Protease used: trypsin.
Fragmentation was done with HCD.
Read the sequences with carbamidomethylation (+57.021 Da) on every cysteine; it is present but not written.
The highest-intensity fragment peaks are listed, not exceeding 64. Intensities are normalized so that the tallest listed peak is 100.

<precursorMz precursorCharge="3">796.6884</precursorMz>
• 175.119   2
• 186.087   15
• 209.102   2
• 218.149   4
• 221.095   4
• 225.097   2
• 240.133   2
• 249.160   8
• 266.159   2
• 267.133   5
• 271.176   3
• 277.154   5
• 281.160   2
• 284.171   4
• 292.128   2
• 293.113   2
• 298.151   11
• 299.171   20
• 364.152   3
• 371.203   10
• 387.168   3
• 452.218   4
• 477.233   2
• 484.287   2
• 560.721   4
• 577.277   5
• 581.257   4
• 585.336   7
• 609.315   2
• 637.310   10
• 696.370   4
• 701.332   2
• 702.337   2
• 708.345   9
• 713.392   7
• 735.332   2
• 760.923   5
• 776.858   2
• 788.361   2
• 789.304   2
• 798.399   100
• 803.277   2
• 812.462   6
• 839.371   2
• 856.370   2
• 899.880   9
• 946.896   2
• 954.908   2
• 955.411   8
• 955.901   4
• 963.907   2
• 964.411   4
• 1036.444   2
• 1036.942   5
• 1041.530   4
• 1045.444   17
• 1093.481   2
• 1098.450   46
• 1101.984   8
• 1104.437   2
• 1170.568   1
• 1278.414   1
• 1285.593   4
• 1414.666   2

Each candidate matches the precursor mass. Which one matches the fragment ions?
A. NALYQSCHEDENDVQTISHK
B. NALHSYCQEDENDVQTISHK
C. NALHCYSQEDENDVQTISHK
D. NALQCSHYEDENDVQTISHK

Pick A, NALYQSCHEDENDVQTISHK.

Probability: 99%
Annotation: 186.087 -> b2, 266.159 -> y2-18, 271.176 -> a3, 281.160 -> b3-18, 284.171 -> y2, 299.171 -> b3, 371.203 -> y3, 484.287 -> y4, 577.277 -> y10-17(2+), 585.336 -> y5, 696.370 -> y6-17, 713.392 -> y6, 812.462 -> y7, 856.370 -> y14(2+), 899.880 -> y15(2+), 954.908 -> y16-18(2+), 963.907 -> y16(2+), 964.411 -> y16(2+)+i, 1036.444 -> y17-18(2+), 1036.942 -> y17-17(2+), 1041.530 -> y9, 1045.444 -> y17(2+), 1093.481 -> y18-17(2+), 1101.984 -> y18(2+), 1170.568 -> y10, 1285.593 -> y11